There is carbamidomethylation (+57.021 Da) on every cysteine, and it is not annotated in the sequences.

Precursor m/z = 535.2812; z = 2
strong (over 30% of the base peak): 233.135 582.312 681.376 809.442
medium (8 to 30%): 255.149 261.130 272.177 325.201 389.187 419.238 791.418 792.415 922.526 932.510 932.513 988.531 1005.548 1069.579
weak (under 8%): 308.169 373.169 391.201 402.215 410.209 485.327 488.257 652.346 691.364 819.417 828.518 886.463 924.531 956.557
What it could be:
1. M[Oxidation]IQVYFPR | 0.99
PTMs: oxidation on M1
Formula: C50H76N12O12S
Theoretical neutral mass: 1068.5426 Da
Precursor mass error: +4.9 ppm
Matched intensity: 76%
Bond coverage: 6 of 7
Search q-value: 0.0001
Observed mass: 1068.548 Da
Peak identities:
272.18 → y2
419.24 → y3
582.31 → y4
681.38 → y5
809.44 → y6
922.53 → y7
261.13 → b2
389.19 → b3
488.26 → b4
255.15 → y2-NH3
402.22 → y3-NH3
792.42 → y6-NH3
233.14 → a2
391.20 → internal QVY
410.21 → internal VYF

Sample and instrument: The material is from Xenopus laevis. Formaldehyde cross-linked nuclei, sonication, immunoprecipitation with anti-Plk1 or pre-immune serum on protein A Sepharose, short SDS-PAGE, in-gel trypsin digestion; nanoRSLC C18 75 cm, 180 min gradient, TripleTOF 4600, DDA top 20 CID. Sample details: material: chromatin immunoprecipitate from sperm nuclei replicated in egg extract; extract: formaldehyde cross-linked chromatin immunoprecipitation, in-gel tryptic digest. Digested with trypsin. Instrument | TripleTOF 4600.